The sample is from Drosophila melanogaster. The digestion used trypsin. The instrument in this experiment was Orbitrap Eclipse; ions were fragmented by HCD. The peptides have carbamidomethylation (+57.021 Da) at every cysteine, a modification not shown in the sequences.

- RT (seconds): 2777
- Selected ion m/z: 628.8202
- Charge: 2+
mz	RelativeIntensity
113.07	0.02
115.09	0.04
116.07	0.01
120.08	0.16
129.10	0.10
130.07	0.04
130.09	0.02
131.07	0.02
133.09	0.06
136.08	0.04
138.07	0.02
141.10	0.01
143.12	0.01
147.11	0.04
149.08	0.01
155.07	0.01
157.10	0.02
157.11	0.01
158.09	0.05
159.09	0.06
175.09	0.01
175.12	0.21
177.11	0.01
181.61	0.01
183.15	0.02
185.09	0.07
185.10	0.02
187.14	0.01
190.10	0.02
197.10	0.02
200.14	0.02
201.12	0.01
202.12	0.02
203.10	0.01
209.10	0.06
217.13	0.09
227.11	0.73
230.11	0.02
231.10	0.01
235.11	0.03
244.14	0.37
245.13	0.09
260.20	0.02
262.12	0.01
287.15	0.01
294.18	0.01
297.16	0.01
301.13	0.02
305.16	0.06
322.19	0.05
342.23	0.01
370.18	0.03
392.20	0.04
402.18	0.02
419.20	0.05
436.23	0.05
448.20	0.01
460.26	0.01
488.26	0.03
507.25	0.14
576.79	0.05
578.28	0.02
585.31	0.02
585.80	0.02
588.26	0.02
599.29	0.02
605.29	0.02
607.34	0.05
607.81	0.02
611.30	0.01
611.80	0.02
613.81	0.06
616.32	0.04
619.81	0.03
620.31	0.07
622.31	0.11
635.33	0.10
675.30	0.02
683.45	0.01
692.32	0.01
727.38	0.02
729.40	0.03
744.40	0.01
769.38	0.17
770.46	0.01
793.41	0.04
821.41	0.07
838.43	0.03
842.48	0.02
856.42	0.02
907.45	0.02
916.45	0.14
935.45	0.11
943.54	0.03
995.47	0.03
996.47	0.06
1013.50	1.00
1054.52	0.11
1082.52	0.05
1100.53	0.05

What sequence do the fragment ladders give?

For precursor m/z 628.8202 and charge 2+: neutral mass 1255.626 Da.

y series from the C-terminal end, starting value H2O + H+ (19.018):
y1 175.12: +156.10 = R
y2 322.19: +147.07 = F
y3 436.23: +114.04 = N
y4 622.31: +186.08 = W
y5 769.38: +147.07 = F
y6 916.45: +147.07 = F
y7 1013.50: +97.05 = P
MH+ - last y ion: 243.13 = tentatively D + K, or R + S, order unknown

In the b series, reading runs from the N-terminus and begins at a proton (1.007):
b2 244.14: +243.13 = tentatively D + K, or R + S, order unknown
b4 488.26: +244.12 = tentatively F + P, or L/I + M, order unknown
b5 635.33: +147.07 = F
b6 821.41: +186.08 = W
b7 935.45: +114.04 = N
b8 1082.52: +147.07 = F
Between the last b ion and the whole peptide (MH+ - H2O): 156.10 = R

Partial sequence: [243.13]PFFWNFR.

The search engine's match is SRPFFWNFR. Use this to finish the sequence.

SR accounts for the 243.13 gap (calc. 243.133).
Peptide mass: 1255.625 Da (calculated).

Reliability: firm, 99%
Matched peaks: 120.08 -> F immonium, 157.11 -> y1-H2O+, 158.09 -> y1-NH3+, 159.09 -> W immonium, 175.12 -> y1+, 217.13 -> internal PF-CO, 227.11 -> b2-NH3+, 244.14 -> b2+, 245.13 -> internal PF, 262.12 -> internal NF, 301.13 -> internal WN, 305.16 -> y2-NH3+, 322.19 -> y2+, 392.20 -> internal PFF, 419.20 -> y3-NH3+, 436.23 -> y3+, 448.20 -> internal FWN, 460.26 -> a4+, 488.26 -> b4+, 507.25 -> y7++, 576.79 -> y8-NH3++, 578.28 -> internal PFFW, 585.31 -> y8++, 585.80 -> y8++ isotope, 605.29 -> y4-NH3+, 607.34 -> a5+, 619.81 -> p-H2O++, 620.31 -> p-NH3++, 622.31 -> y4+, 635.33 -> b5+, 692.32 -> internal PFFWN, 769.38 -> y5+, 793.41 -> a6+, 821.41 -> b6+, 907.45 -> a7+, 916.45 -> y6+, 935.45 -> b7+, 996.47 -> y7-NH3+, 1013.50 -> y7+, 1054.52 -> a8+, 1082.52 -> b8+